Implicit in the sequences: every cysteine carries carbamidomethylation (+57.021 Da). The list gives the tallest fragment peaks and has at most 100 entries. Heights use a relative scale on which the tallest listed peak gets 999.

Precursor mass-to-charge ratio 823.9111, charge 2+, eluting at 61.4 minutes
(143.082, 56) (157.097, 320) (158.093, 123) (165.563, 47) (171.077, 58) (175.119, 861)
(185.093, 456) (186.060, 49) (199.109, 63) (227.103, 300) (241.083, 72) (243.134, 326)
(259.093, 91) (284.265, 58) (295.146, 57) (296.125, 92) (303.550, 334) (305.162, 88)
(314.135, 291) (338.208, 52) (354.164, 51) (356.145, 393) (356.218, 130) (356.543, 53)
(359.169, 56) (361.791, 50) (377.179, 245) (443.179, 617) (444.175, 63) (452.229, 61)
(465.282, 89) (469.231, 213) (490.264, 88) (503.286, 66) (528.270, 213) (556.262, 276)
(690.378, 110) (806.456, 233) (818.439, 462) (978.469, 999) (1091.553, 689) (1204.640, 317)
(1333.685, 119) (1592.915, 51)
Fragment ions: [(175.12, "y1"), (377.18, "y3"), (490.26, "y4"), (690.38, "y6"), (818.44, "y8"), (978.47, "y9"), (1091.55, "y10"), (1204.64, "y11"), (1333.69, "y12"), (185.09, "b2"), (314.14, "b3"), (443.18, "b4"), (556.26, "b5"), (158.09, "y1-17"), (359.17, "y3-18"), (296.13, "b3-18"), (157.10, "a2"), (528.27, "a5"), (199.11, "internal PQ[Deamidated]-28"), (227.10, "internal PQ[Deamidated]"), (241.08, "internal Q[Deamidated]E-18"), (243.13, "internal EL"), (259.09, "internal Q[Deamidated]E"), (338.21, "internal ELL-18"), (356.15, "internal PQ[Deamidated]E"), (356.22, "internal ELL"), (469.23, "internal PQ[Deamidated]EL")]
Peptide call: SPQ[Deamidated]ELLCGASLISDR [99%]
Modified residues: deamidation on Q3 | Precursor error: +5.8 ppm | Explained intensity: 84%

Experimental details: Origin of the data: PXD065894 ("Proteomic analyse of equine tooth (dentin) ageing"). Derived from Equus caballus. Dentin powder decalcified with EDTA, then guanidine hydrochloride extraction, dialysis, trypsin digestion, C18 ZipTip desalting; nano-LC C18 90 min gradient, Q Exactive HF DDA top16 HCD, label-free quantification. Sample conditions: material: dentin. Digestion: trypsin. The mass spectrometer was Q Exactive HF.